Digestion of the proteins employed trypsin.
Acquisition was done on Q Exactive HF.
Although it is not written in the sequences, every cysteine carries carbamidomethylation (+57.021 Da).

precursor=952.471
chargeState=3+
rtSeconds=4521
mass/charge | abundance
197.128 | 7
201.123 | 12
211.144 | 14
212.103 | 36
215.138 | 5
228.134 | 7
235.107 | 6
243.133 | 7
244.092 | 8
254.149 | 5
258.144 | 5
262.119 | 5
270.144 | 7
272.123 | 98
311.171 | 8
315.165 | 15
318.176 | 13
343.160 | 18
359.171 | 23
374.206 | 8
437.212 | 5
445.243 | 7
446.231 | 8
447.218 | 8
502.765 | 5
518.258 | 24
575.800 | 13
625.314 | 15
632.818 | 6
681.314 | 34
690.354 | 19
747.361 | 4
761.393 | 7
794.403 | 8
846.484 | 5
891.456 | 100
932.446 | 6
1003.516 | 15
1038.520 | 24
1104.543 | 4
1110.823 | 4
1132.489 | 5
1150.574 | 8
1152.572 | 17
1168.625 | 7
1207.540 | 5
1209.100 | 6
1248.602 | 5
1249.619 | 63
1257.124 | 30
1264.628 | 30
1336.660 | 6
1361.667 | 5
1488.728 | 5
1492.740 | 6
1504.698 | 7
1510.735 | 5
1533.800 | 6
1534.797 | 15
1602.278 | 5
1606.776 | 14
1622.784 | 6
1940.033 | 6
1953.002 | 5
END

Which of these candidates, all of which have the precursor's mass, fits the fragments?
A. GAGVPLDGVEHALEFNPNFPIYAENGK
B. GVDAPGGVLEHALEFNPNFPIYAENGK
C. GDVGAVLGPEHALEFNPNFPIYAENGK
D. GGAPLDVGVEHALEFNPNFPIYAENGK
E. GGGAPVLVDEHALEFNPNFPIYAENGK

B, namely GVDAPGGVLEHALEFNPNFPIYAENGK.

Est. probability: 99%
Ions assigned:
891.456	y8
272.123	b3
1249.619	y11
212.103	internal-NP
681.314	y6
1257.124	y23^2
1038.520	y9
518.258	y5
359.171	internal-FNP
343.160	b4
1152.572	y10
625.314	y11^2
315.165	a4
1606.776	b16
211.144	internal-PI
318.176	y3
244.092	internal-EN
794.403	y7
447.218	y4
311.171	internal-PGGV
374.206	internal-PIY
446.231	y8^2
445.243	internal-PIYA
243.133	internal-LE
1492.740	b15
235.107	internal-YA
1248.602	y23-17^2
1510.735	y13
215.138	internal-LE-28
262.119	internal-FN
747.361	y13-17^2